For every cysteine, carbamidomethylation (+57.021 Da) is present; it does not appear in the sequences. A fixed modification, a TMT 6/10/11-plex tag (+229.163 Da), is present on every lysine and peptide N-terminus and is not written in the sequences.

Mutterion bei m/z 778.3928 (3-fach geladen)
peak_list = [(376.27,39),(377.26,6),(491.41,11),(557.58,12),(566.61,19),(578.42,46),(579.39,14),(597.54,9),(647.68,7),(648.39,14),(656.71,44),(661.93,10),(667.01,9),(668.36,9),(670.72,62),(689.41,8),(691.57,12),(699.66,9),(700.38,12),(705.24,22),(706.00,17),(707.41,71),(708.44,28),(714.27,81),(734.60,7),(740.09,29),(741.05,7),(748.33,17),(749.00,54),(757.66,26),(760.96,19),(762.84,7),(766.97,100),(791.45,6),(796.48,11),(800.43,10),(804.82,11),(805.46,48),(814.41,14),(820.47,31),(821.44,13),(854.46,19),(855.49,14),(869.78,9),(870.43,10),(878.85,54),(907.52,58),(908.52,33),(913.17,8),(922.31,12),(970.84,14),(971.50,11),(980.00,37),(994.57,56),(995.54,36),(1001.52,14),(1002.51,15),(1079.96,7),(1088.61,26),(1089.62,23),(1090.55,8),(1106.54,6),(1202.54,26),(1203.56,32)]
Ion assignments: y1 376.27; y2 491.41; y3 578.42; y4 707.41; y5 820.47; y6 907.52; y7 994.57; y8++ 566.61; y10++ 667.01; b4 668.36; b5 854.46; b6 1001.52; b7 1088.61; b8 1202.54; b9++ 670.72; b10++ 714.27; b11++ 757.66; b13++ 878.85; b14++ 922.31; y4-H2O 689.41; b11-H2O++ 748.33; b14-H2O++ 913.17; y1 M+1 377.26; y3 M+1 579.39; y4 M+1 708.44; y5 M+1 821.44; y6 M+1 908.52; y7 M+1 995.54
Suggested sequence: SFFGWFSNHSSIESDK, probability 99%
Share of listed intensity explained: 55% | Bond coverage: 12 of 15 | Source protein: Testis-specific Y-encoded-like protein 5 (TSPYL5, Q86VY4) | Neutral mass: 2332.157 Da | Residues the ladder does not order: S1-G4

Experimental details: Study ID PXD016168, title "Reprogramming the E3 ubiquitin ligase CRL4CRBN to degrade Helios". Derived from Homo sapiens. Experimental condition: run type: fraction series; strain: Jurkat; material: cells; health: T-cell acute lymphoblastic leukemia cell line; time: 4 hours; tmt channels: vehicle (DMSO) x3, ALV1 1 µM, ALV2 1 µM; fraction: 3. Proteins were subjected to digestion with trypsin. Tandem mass spectra were obtained on Orbitrap Fusion Lumos by means of CID fragmentation. Low-resolution MS/MS; allow 0.5 m/z on fragment masses.